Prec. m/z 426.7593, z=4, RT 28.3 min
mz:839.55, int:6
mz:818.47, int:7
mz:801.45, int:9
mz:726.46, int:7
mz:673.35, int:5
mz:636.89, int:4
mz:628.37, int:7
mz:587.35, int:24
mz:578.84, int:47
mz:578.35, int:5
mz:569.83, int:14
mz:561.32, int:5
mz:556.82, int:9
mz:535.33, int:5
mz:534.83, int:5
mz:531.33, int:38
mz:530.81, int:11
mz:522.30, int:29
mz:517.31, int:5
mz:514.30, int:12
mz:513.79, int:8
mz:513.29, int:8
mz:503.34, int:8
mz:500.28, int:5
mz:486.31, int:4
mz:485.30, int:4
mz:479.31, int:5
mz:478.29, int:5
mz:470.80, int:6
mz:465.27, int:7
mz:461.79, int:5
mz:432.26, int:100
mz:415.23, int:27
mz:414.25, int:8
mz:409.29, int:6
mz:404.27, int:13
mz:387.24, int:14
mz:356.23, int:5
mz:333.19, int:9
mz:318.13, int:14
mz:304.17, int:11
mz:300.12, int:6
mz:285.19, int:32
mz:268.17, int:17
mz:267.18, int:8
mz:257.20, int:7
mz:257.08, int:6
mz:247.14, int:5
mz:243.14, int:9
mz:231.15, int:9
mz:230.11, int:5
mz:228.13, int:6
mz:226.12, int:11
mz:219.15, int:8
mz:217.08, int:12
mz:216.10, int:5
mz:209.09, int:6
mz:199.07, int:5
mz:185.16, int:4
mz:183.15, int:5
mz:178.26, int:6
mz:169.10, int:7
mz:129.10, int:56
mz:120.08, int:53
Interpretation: KGVFVLNKKNKLTQS
Est. probability: 0.90
Alternative assignments: -
PTMs: none
Molecular formula: C77H134N22O21
Precursor mass error: -0.8 ppm
Share of listed intensity explained: 70%
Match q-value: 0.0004
Protein: Complement C3 (C3, P01024)
Residues: 600-614
Observed mass: 1703.008 Da
Order not fixed by the main ion series: K1-V3, N7-K8, K9-S15
Annotation: immonium F at 120.08; b2-NH3 at 169.10; y2-H2O at 216.10; y2-NH3 at 217.08; internal VF-CO at 219.15; internal LN at 228.13; internal TQ at 230.11; internal NK at 243.14; internal VF at 247.14; a3 at 257.20; b3-H2O at 267.18; b3-NH3 at 268.17; b3 at 285.19; internal GVF at 304.17; y3-NH3 at 318.13; internal LNK at 356.23; a4 at 404.27; b4-H2O at 414.25; b4-NH3 at 415.23; b4 at 432.26; y8-NH3²⁺ at 465.27; a5 at 503.34; b5-NH3 at 514.30; y9-NH3²⁺ at 522.30; y9²⁺ at 530.81; b5 at 531.33; y10-H2O²⁺ at 578.35; y10-NH3²⁺ at 578.84; y10²⁺ at 587.35; y11-NH3²⁺ at 628.37; y11²⁺ at 636.89; y6-NH3 at 673.35; y7-NH3 at 801.45; y7 at 818.47

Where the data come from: This one is from Homo sapiens. The sample: material: brain tumor tissue; clinical group: medulloblastoma; extract: HLA class II immunoprecipitation (Tü39 and L243). Sample preparation did not include digestion with a protease. How were the spectra acquired? On Orbitrap Fusion Lumos, using HCD.